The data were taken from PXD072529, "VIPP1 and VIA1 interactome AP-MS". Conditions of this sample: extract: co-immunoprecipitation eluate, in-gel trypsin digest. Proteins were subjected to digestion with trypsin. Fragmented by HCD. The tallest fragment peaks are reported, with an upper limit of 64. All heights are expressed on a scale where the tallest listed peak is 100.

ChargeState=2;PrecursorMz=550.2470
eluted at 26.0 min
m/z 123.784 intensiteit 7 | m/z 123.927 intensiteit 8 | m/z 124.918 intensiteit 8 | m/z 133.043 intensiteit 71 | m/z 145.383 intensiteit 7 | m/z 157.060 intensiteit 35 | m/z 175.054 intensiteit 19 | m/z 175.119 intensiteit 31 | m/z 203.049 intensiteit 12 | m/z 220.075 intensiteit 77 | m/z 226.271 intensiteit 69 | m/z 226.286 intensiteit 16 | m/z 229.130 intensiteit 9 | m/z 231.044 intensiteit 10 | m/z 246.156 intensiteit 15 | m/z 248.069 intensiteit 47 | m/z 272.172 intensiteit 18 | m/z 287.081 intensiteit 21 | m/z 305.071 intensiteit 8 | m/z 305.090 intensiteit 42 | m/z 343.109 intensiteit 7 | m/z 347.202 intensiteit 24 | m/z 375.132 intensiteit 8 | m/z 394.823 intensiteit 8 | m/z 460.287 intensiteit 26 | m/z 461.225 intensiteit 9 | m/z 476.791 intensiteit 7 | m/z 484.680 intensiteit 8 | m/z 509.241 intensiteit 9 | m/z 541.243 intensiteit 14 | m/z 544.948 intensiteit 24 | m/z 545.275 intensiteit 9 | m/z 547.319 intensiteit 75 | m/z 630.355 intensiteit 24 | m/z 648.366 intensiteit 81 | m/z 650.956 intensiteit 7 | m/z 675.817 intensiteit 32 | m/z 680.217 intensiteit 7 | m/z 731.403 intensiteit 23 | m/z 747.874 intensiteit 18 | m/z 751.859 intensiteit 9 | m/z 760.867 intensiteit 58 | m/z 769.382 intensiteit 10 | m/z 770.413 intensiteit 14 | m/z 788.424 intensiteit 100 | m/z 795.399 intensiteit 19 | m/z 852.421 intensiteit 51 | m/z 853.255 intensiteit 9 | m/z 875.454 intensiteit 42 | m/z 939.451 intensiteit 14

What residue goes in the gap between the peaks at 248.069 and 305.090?
The match is glycine (G): gap 57.021, residue mass 57.021.

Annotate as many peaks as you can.
ion	m/z
y1	175.119
y2	246.156
y3	347.202
y4	460.287
y5	547.319
y6	648.366
y7	795.399
y8	852.421
y9	939.451
b2	248.069
b3	305.090
y2-NH3	229.130
y6-H2O	630.355
y7-CH4SO	731.403
y8-CH4SO	788.424
y9-CH4SO	875.454
y9-H2O^2	461.225
b3-H2O	287.081
a1	133.043
a2	220.075
prec-H2O^2	541.243

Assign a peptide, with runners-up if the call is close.
C[Carbamidomethyl]SGM[Oxidation]TSLTAR
Chance of being right: 0.99

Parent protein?
TROVE domain-containing protein (CHLRE_17g726850v5, A0A2K3CQP7, Chlamydomonas reinhardtii), residues 650 to 659; number of other genes with the same peptide: 1.

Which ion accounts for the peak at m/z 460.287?
Ion: y4. m/z: 460.287. Corresponds to the last 4 residues (LTAR), charge 1+.

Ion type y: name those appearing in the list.
y1, y2, y3, y4, y5, y6, y7, y8 and y9.

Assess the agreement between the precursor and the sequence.
Taking 550.2472 as the calculated m/z, the error equals -0.3 ppm.